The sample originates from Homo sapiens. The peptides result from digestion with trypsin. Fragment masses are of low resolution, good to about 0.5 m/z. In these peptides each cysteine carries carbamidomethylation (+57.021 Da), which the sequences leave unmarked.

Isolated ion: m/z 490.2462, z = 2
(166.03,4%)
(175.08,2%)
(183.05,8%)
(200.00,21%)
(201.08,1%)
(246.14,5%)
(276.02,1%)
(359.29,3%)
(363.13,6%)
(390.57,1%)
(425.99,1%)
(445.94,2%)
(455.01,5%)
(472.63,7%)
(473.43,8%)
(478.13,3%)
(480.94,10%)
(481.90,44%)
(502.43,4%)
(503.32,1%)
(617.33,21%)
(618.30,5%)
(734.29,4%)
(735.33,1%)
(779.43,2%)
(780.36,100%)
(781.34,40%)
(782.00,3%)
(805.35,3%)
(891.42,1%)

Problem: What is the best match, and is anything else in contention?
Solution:
#1 AQYDE(me)LAR 90%

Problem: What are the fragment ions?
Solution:
ion	m/z
y1	175.08
b2-NH3	183.05
b2	200.00
y2	246.14
y3	359.29
b3	363.13
b4	478.13
prec-H2O 2+	480.94
y5	617.33
y5 13C	618.30
b6	734.29
b6 13C	735.33
y6	780.36
y6 13C	781.34
b7	805.35
y7-NH3	891.42

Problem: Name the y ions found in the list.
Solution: y1, y2, y3, y5 and y6.

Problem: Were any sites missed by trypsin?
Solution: No missed cleavages.

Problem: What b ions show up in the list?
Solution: b2, b3, b4, b6 and b7.